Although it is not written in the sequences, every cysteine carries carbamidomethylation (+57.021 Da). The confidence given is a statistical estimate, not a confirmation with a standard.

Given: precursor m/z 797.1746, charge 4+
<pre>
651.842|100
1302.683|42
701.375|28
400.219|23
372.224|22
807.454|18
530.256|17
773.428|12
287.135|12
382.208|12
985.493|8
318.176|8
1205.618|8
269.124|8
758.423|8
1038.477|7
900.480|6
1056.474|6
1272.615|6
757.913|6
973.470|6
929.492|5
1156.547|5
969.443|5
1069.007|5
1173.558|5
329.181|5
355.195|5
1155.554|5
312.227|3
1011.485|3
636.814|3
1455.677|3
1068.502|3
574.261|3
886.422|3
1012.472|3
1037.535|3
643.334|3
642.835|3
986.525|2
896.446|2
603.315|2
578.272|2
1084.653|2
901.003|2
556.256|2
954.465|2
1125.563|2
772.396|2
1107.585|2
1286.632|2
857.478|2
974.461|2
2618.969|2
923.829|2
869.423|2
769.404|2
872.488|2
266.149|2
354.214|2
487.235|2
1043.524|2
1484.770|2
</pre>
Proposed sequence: AGSALPGFANSPAGSTSVVLVPPAHGTLVPDGNK
Estimated confidence: 90%
Other candidates: none in contention
Mods: none; Error: +5.5 ppm; Matched intensity: 67%; Bond coverage: 12 of 33; From protein: Protein transport protein Sec16A (SEC16A, O15027); Position in protein: 947-980; Order taken from the database: A1-A4, P6-A9, N10-S11, P12-V18, L20-V21, P23-A24, G26-V29, P30-D31, G32-K34
Fragment annotation:
<pre>
651.842|100 [y13^2]
1302.683|42 [y13]
701.375|28 [unknown]
400.219|23 [b5]
372.224|22 [a5]
807.454|18 [y16^2]
530.256|17 [y5]
773.428|12 [unknown]
287.135|12 [b4]
382.208|12 [b5-H2O]
985.493|8 [unknown]
318.176|8 [y3]
1205.618|8 [y12]
269.124|8 [b4-H2O]
758.423|8 [unknown]
1038.477|7 [unknown]
900.480|6 [y9]
1056.474|6 [unknown]
1272.615|6 [unknown]
757.913|6 [y15^2]
973.470|6 [b11]
929.492|5 [y29^3]
1156.547|5 [unknown]
969.443|5 [unknown]
1069.007|5 [unknown]
1173.558|5 [unknown]
329.181|5 [int(GSAL)]
355.195|5 [unknown]
1155.554|5 [unknown]
312.227|3 [int(VVL)]
1011.485|3 [unknown]
636.814|3 [unknown]
1455.677|3 [b17-H2O]
1068.502|3 [unknown]
574.261|3 [int(PGFANS)]
886.422|3 [unknown]
1012.472|3 [unknown]
1037.535|3 [y10]
643.334|3 [y13-NH3^2]
642.835|3 [y13-H2O^2]
986.525|2 [unknown]
896.446|2 [unknown]
603.315|2 [y12^2]
578.272|2 [unknown]
1084.653|2 [unknown]
901.003|2 [unknown]
556.256|2 [unknown]
954.465|2 [unknown]
1125.563|2 [unknown]
772.396|2 [b9]
1107.585|2 [unknown]
1286.632|2 [unknown]
857.478|2 [unknown]
974.461|2 [unknown]
2618.969|2 [unknown]
923.829|2 [unknown]
869.423|2 [b10-NH3]
769.404|2 [unknown]
872.488|2 [unknown]
266.149|2 [int(PPA)]
354.214|2 [unknown]
487.235|2 [unknown]
1043.524|2 [unknown]
1484.770|2 [unknown]
</pre>

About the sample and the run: Organism(s): Homo sapiens. Recorded for this sample: strain: HEK293T; material: cells. The peptides come from proteins digested with trypsin. Fragmentation = HCD.